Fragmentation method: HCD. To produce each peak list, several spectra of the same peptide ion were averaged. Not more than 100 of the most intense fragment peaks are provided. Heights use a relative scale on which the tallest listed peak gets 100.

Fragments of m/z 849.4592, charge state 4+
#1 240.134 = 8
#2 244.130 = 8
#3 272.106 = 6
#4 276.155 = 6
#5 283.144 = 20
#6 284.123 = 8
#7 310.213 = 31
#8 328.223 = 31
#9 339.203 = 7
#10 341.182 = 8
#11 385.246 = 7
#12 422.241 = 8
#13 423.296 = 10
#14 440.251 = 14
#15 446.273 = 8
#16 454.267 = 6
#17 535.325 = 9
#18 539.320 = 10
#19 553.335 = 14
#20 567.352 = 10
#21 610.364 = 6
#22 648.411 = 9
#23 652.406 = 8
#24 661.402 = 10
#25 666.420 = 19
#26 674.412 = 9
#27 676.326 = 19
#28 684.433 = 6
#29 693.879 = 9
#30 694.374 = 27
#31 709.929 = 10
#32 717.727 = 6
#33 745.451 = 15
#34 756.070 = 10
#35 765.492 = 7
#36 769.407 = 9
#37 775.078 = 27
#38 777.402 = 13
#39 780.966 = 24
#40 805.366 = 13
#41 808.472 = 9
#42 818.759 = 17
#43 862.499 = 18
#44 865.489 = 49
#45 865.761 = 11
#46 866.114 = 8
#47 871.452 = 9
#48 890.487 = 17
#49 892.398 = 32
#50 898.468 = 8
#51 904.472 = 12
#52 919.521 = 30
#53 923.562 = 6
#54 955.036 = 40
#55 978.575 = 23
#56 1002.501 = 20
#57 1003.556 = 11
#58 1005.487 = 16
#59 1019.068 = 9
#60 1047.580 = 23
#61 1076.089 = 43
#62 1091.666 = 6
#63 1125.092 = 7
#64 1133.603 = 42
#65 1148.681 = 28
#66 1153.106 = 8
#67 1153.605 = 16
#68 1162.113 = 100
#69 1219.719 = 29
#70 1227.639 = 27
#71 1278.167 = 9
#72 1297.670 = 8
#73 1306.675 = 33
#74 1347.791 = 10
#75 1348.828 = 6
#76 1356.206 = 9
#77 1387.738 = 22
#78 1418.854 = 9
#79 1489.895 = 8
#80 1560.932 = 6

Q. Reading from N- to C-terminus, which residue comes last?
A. Arginine, written R.

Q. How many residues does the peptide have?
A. Residues: 35.

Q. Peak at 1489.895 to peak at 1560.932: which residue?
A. They sit 71.037 apart, and that matches alanine (A) (residue mass 71.037).

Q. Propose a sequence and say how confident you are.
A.
- IITIGSVVGTMGN(deam)GGQANYAAAKAGLIGFSKSLAR (prob. 0.99)

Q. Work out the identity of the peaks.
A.
ion	m/z
y24 2+	1162.11
y8	865.49
y22 2+	1076.09
y23 2+	1133.60
y19 2+	955.04
y27 2+	1306.68
b3-H2O	310.21
b3	328.22
y18 2+	919.52
y12	1219.72
y11	1148.68
y24 3+	775.08
y25 2+	1227.64
y16 2+	780.97
y9	978.58
y21 2+	1047.58
b7-H2O	666.42
y17 2+	862.50
y25 3+	818.76
y24-NH3 2+	1153.61
y15 2+	745.45
y28 3+	904.47
b4-H2O	423.30
b6-H2O	567.35
y6	661.40
y14 2+	709.93
y23 3+	756.07
y27 3+	871.45
y28 2+	1356.21
y13 2+	674.41
y20 2+	1019.07
y7	808.47
y26 2+	1278.17
y14	1418.85
y27-H2O 2+	1297.67
y15	1489.90
y4	446.27
y24-H2O 2+	1153.11
internal GSV	244.13
b8-H2O	765.49
internal ITIG	385.25
y23-NH3 2+	1125.09
y12 2+	610.36
b7	684.43
y16	1560.93
y22 3+	717.73
b10-H2O	923.56
y10	1091.67